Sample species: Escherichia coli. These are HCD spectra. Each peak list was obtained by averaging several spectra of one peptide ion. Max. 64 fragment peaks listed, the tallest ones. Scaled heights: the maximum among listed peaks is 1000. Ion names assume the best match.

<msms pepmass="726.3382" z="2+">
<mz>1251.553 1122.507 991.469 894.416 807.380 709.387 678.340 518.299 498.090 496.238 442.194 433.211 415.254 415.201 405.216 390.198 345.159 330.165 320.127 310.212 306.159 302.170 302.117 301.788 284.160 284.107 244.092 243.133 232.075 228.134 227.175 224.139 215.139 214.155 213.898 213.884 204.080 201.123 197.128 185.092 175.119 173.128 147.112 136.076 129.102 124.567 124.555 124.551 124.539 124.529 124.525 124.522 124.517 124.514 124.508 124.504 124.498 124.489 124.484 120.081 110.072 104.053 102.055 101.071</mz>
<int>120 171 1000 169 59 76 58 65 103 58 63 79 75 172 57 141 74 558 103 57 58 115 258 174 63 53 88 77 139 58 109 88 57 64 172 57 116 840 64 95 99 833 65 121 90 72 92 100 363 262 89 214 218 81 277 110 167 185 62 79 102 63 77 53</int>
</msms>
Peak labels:
  175.119 y1 +R
  306.159 y2 +M
  678.340 y5 +QIM
  807.380 y6 +E
  894.416 y7 +S
  991.469 y8 +P
  496.238 y8++
  1122.507 y9 +M
  1251.553 y10 +E
  201.123 b2 +SL
  330.165 b3 +E
  173.128 a2
  302.170 a3
  185.092 internal PS
  215.139 internal LE-CO
  243.133 internal LE
  442.194 internal PSEQ
  101.071 imm Q
  102.055 imm E
  104.053 imm M
Matches:
1. SLEMPSEQIMMR, probability 0.99
Mods: none; Chemical formula: C59H102N16O20S3; Calculated monoisotopic mass: 1450.6618 Da; Intensity explained: 47%; Bond coverage: 8 of 11; Source protein: Replicative DNA helicase DnaB (dnaB, P0ACB0); Protein positions: 260-271; Protein's organism: Escherichia coli; Residues the ladder does not order: S1-L2, Q8-M10